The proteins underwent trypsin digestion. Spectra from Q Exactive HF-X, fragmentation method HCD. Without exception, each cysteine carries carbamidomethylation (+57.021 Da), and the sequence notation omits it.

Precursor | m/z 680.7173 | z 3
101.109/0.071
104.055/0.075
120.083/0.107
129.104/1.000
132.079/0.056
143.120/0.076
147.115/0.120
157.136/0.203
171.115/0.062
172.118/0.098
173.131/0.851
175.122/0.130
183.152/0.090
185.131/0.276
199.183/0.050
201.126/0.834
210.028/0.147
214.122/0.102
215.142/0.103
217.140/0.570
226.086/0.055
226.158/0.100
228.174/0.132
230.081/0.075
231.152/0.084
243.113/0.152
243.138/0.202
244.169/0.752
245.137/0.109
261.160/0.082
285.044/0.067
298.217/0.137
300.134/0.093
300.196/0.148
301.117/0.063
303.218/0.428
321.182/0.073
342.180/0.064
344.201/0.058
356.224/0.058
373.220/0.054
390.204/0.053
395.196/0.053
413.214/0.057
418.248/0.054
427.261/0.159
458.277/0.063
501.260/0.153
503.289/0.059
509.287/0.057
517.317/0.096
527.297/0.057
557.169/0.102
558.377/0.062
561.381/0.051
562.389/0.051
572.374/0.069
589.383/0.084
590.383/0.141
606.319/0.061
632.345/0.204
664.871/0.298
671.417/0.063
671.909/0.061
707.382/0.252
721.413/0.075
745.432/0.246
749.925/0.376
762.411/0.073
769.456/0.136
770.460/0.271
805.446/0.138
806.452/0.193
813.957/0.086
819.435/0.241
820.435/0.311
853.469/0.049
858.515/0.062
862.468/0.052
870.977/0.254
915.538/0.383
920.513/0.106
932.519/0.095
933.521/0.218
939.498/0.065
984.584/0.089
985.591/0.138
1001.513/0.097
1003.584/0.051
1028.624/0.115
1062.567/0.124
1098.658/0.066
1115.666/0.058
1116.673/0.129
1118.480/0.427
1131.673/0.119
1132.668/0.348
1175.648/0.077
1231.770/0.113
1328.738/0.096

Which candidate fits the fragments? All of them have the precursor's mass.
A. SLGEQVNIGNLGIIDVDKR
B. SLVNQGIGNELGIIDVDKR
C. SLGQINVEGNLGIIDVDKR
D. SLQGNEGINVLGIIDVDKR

B, SLVNQGIGNELGIIDVDKR. Matching the b and y ions to the spectrum gives 13 for A, 20 for B, 15 for C and 13 for D.

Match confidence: high
Identified fragments: y1 = 175.122; y2 = 303.218; y3 = 418.248; y4 = 517.317; y5 = 632.345; y6 = 745.432; y6(2+) = 373.220; y7 = 858.515; y8 = 915.538; y8(2+) = 458.277; y9 = 1028.624; y12 = 1328.738; y12(2+) = 664.871; y13(2+) = 721.413; y14(2+) = 749.925; y15(2+) = 813.957; y16(2+) = 870.977; y17(2+) = 920.513; b2 = 201.126; b3 = 300.196; b18(2+) = 933.521; y15-NH3(2+) = 805.446; y16-NH3(2+) = 862.468; a2 = 173.131; internal NQG = 300.134; internal GNE = 301.117; internal VNQ = 342.180; K immonium = 101.109